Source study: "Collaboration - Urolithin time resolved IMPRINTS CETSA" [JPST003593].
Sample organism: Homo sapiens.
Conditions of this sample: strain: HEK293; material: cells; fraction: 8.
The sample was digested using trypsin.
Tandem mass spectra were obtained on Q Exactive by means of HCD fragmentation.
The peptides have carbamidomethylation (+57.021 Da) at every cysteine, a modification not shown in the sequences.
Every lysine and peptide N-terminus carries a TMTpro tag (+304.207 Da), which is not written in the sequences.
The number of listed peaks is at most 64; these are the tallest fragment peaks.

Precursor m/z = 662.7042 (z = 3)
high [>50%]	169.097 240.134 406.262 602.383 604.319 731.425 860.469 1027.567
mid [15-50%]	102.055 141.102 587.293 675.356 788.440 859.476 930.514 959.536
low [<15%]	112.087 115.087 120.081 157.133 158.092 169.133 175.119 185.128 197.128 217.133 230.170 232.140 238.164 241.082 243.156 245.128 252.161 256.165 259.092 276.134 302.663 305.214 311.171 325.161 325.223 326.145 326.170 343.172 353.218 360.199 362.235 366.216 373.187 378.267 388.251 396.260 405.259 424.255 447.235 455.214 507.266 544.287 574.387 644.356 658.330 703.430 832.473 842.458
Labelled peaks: 175.119 y(1), 232.140 y(2), 360.199 y(3), 507.266 y(4), 604.319 y(5), 302.663 y(5)²⁺, 675.356 y(6), 788.440 y(7), 859.476 y(8), 930.514 y(9), 1027.567 y(10), 406.262 b(1), 602.383 b(3), 731.425 b(4), 860.469 b(5), 959.536 b(6), 158.092 y(1)-NH3, 343.172 y(3)-NH3, 587.293 y(5)-NH3, 658.330 y(6)-NH3, 842.458 b(5)-H2O, 378.267 a(1), 574.387 a(3), 703.430 a(4), 832.473 a(5), 141.102 int. PA-CO, 157.133 int. AI-CO, 169.097 int. PA, 169.133 int. PV-CO, 185.128 int. AI, 197.128 int. PV, 217.133 int. PF-CO, 240.134 int. PAA, 241.082 int. EE-H2O, 245.128 int. PF, 256.165 int. AAI, 259.092 int. EE, 276.134 int. FQ, 326.170 int. PVE, 353.218 int. PAAI, 373.187 int. PFQ, 424.255 int. PAAIA, 455.214 int. PVEE, 102.055 imm E, 112.087 imm R-NH3, 120.081 imm F, 305.214 whole tag
Putative peptide: TPVEEVPAAIAPFQGR 99%
Modifications: only the fixed ones
Chemical formula: C84[13C]7H145N21[15N]2O26
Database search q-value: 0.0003
Protein: Splicing factor 3B subunit 3 (SF3B3, Q15393)